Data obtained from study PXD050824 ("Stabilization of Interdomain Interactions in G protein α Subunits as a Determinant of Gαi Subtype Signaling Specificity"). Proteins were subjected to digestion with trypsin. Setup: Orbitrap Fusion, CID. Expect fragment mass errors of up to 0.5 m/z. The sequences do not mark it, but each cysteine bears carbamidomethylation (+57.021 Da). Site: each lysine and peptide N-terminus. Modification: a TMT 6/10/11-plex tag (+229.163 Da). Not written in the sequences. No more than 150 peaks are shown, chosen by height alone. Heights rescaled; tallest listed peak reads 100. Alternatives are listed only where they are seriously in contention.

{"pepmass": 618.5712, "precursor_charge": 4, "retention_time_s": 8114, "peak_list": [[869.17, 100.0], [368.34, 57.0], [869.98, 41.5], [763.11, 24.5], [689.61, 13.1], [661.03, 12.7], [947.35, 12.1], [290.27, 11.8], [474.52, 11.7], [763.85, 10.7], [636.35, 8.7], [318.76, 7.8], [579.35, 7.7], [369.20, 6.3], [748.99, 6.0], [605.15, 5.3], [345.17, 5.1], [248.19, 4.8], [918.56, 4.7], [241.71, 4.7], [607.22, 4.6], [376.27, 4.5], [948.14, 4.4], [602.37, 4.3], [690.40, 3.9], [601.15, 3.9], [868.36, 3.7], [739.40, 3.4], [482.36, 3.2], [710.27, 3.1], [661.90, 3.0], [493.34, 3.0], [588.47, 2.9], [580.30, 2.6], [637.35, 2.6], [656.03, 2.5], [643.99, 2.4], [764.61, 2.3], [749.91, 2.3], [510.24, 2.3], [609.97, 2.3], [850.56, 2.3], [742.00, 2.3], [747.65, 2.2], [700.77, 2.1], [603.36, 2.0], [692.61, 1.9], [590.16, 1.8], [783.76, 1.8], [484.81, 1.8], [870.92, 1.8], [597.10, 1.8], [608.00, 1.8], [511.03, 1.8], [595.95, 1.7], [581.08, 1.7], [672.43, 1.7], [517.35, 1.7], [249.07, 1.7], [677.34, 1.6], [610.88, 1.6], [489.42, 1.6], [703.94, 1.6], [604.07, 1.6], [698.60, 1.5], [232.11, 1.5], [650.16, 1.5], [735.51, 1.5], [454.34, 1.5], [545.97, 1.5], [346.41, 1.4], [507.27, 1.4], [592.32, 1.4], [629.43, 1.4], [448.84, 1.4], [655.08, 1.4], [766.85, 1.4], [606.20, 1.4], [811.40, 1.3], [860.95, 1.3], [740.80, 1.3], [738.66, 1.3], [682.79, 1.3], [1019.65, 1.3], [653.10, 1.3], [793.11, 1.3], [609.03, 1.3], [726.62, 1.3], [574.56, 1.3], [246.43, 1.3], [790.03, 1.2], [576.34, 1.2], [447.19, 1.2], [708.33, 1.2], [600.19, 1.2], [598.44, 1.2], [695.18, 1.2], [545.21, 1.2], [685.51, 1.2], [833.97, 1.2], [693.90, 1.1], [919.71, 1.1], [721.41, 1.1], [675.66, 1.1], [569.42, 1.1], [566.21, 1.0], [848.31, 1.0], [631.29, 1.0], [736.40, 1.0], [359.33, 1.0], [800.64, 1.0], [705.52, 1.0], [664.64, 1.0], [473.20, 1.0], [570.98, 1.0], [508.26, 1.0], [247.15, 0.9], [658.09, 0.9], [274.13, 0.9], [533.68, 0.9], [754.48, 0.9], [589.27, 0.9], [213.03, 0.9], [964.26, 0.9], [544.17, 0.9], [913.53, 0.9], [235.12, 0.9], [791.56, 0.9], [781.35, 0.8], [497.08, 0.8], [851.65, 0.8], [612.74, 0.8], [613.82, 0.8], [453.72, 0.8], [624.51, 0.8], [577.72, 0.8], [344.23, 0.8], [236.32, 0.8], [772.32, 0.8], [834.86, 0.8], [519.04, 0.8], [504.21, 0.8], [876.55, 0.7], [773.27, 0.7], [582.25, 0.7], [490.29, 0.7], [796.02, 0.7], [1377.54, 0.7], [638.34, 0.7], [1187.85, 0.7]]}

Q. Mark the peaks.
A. 241.71: y4(2+), 290.27: y5(2+), 318.76: y6(2+), 345.17: y3, 368.34: y7(2+), 474.52: y9(2+), 482.36: y4, 510.24: b6(2+), 579.35: y5, 580.30: y5 iso1, 636.35: y6, 637.35: y6 iso1, 661.03: b8(2+), 689.61: b9(2+), 763.11: b10(2+), 850.56: y8, 851.65: y8 iso1, 869.17: b12(2+), 918.56: b13(2+), 947.35: y9 or b14(2+)

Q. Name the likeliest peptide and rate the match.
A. YDRLEIWDGFPDVGPHIGR
Reliability: near certain